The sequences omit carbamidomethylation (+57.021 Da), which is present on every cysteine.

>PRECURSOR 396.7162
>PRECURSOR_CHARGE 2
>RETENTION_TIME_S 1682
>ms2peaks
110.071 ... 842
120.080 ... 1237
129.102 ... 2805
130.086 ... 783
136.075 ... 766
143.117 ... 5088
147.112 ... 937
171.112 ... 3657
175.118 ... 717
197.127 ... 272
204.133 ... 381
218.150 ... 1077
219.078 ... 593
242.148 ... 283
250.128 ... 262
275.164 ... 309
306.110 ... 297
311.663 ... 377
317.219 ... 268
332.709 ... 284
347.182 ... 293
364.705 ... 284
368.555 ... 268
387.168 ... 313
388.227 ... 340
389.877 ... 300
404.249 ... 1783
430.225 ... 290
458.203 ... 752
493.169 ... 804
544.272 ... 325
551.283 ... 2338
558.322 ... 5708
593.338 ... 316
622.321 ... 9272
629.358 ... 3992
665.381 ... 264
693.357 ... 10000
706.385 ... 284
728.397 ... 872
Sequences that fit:
1. VAAM[Oxidation]SVAK (99%)
PTMs: oxidation on M4 | Molecular formula: C33H61N9O11S | Calculated monoisotopic mass: 791.4211 Da | Bond coverage: 7 of 7 | Order taken from the database: none
Annotation: 693.357 is y7; 622.321 is y6; 558.322 is y6-64; 143.117 is a2; 629.358 is y7-64; 171.112 is b2; 129.102 is y1-18; 551.283 is y5; 404.249 is y4; 218.150 is y2; 147.112 is y1; 130.086 is y1-17; 458.203 is b5-18; 219.078 is int(AM[Oxidation]); 311.663 is y6^2; 306.110 is int(AM[Oxidation]S); 347.182 is y7^2; 242.148 is b3; 317.219 is y3

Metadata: Taxon: Homo sapiens. Digest: trypsin. Fragmentation | HCD.